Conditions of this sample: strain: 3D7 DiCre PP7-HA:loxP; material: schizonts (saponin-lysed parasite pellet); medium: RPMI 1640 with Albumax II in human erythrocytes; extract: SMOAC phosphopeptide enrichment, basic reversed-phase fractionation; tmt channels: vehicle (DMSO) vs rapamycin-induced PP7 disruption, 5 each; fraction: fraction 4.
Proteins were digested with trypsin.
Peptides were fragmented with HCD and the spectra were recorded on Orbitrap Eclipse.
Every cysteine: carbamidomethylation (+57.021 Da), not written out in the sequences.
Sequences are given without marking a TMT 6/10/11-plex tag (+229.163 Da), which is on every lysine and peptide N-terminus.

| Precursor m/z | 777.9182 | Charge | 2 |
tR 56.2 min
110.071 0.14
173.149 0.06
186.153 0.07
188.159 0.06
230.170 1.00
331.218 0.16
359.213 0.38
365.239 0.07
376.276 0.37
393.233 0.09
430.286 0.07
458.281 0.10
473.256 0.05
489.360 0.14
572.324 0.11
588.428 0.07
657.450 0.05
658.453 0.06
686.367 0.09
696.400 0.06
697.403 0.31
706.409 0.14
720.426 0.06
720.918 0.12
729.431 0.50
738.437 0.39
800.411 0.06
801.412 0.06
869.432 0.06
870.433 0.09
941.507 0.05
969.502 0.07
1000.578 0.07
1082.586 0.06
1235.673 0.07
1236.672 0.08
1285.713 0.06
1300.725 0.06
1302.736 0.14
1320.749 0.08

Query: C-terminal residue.
It is lysine (K).

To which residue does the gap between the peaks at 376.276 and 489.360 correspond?
Measured gap 113.084 versus residue mass 113.084: a match to leucine or isoleucine (L/I).

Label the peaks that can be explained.
intact tag = 230.170, a1 = 331.218, b1 = 359.213, y1 = 376.276, a2 = 430.286, b2 = 458.281, y2 = 489.360, b3 = 572.324, y3 = 588.428, y4-H3PO4 = 657.450, b4 = 686.367, b5 = 800.411, b6-H3PO4 = 869.432

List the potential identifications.
EVNNNS[Phospho]VLK
Confidence in the match: 0.99
Competing matches: none

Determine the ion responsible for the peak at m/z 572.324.
The peak at m/z 572.324 is assigned to b3, which represents the first 3 residues (EVN), charge 1+.

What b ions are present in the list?
b1, b2, b3, b4 and b5.

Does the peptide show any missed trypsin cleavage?
No, none.